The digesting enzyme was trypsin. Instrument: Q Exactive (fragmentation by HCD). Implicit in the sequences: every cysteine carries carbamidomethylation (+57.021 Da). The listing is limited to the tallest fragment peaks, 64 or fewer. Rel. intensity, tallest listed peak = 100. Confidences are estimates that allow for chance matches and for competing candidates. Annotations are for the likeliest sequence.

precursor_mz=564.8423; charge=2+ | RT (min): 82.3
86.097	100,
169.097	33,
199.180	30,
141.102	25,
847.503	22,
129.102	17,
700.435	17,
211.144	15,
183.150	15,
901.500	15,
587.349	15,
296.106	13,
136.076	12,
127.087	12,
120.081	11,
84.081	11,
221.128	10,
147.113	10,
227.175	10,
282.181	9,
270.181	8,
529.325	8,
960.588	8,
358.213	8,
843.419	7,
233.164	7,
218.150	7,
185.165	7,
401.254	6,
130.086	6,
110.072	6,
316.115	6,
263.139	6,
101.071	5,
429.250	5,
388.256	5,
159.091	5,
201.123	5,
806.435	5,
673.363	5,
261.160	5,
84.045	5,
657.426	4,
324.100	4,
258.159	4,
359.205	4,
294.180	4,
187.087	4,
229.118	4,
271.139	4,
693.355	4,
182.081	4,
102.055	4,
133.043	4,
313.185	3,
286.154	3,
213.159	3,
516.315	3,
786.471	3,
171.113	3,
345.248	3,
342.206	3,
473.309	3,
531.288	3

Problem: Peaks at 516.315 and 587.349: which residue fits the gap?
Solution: Taking the difference yields 71.034, in agreement with alanine (A), residue mass 71.037.

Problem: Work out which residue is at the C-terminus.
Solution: That is lysine (K).

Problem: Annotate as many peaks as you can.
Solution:
| m/z | ion |
|---|---|
| 84.05 | imm Q-NH3 |
| 84.08 | imm K-NH3 |
| 86.10 | imm L/I |
| 101.07 | imm Q |
| 120.08 | imm F |
| 129.10 | y_1-H2O |
| 130.09 | y_1-NH3 |
| 141.10 | a_2 |
| 147.11 | y_1 |
| 169.10 | b_2 |
| 171.11 | AV internal |
| 183.15 | PL-CO internal |
| 201.12 | y_2-NH3 |
| 211.14 | PL internal |
| 218.15 | y_2 |
| 233.16 | LF-CO internal |
| 261.16 | LF internal |
| 271.14 | AQA internal |
| 282.18 | b_3 |
| 294.18 | y_6^2+ |
| 313.19 | IAQ internal |
| 342.21 | y_7-NH3^2+ |
| 358.21 | PLF internal |
| 388.26 | y_4 |
| 401.25 | a_4 |
| 429.25 | b_4 |
| 516.32 | y_5 |
| 529.33 | y_10^2+ |
| 587.35 | y_6 |
| 700.44 | y_7 |
| 847.50 | y_8 |
| 960.59 | y_9 |

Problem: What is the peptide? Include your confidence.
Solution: APLFIAQAVAK, 99%

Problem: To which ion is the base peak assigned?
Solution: The ion at m/z 86.097 is imm L/I, corresponding to the immonium ion of leucine or isoleucine.

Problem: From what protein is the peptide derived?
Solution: L-xylulose reductase (NEMVEDRAFT_v1g23923, A7S0F0), residues 110 to 120.

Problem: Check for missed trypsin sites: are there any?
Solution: Zero.

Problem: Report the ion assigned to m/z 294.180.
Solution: Peak at m/z 294.180, assigned y_6^2+: the last 6 residues (AQAVAK), charge 2+.